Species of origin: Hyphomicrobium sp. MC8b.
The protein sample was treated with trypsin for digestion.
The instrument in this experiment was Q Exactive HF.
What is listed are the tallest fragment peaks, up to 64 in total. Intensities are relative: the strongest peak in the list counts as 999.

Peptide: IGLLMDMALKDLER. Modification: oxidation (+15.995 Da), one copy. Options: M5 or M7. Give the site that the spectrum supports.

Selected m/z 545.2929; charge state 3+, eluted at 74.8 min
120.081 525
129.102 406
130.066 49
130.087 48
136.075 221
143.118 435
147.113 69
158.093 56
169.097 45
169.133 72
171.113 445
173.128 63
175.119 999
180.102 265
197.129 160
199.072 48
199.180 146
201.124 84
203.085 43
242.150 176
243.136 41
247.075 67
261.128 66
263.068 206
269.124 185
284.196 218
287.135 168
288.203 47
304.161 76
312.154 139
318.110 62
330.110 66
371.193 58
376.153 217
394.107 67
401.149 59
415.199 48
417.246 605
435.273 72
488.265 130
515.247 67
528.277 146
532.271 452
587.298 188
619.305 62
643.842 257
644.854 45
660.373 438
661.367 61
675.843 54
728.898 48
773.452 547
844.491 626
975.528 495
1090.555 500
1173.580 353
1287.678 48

site: M5 | peptide: IGLLM(ox)DMALKDLER. Looking at y8^2+ at 488.265, y8 at 975.528 and y9 at 1090.555, the match is with M5, not with M7.

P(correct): 99%
Peak labels:
- a2, 143.12
- y1-NH3, 158.09
- b2, 171.11
- y1, 175.12
- int. MA, 203.09
- int. LE, 243.14
- int. DM, 247.08
- int. LM(ox), 261.13
- int. M(ox)D, 263.07
- b3, 284.20
- y2-NH3, 287.14
- y2, 304.16
- int. DMA, 318.11
- int. LM(ox)D, 376.15
- int. M(ox)DM, 394.11
- y3, 417.25
- y8^2+, 488.27
- y4-NH3, 515.25
- y4, 532.27
- y10-CH4SO^2+, 587.30
- y10^2+, 619.31
- y11-CH4SO^2+, 643.84
- y5, 660.37
- y11^2+, 675.84
- y6, 773.45
- y7, 844.49
- y8, 975.53
- y9, 1090.56